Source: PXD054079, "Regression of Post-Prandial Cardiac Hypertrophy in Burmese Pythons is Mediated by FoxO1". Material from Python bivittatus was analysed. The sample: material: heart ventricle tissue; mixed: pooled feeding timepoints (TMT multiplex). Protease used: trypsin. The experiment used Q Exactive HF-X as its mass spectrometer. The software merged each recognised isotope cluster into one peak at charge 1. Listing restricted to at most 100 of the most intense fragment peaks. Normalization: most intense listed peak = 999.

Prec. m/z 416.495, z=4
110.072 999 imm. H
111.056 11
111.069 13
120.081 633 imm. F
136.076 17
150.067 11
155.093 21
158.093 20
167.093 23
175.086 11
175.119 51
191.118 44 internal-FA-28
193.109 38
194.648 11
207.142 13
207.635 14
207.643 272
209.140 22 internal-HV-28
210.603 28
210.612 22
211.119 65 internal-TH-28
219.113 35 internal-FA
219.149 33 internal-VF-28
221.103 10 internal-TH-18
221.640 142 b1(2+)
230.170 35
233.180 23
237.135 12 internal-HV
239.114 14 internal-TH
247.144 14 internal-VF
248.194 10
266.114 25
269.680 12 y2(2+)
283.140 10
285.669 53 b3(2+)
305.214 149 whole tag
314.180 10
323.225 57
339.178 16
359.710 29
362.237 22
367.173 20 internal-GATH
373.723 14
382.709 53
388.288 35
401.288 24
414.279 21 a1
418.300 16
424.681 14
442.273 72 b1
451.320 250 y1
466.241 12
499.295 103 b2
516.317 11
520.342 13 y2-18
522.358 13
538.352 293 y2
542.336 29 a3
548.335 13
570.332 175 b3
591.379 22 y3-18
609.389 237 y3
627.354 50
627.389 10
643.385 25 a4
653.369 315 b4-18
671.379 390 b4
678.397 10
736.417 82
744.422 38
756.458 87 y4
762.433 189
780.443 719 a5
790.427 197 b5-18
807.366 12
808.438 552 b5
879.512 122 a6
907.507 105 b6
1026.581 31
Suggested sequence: (tmtpro)-HGATHVFASK(tmtpro) - 99%
Formula: C63[13C]14H121N17[15N]4O19
Monoisotopic mass: 1661.9499 Da
Intensity explained: 81%
Backbone bonds with an ion: 9 of 9
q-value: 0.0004
Neutral mass: 1661.951 Da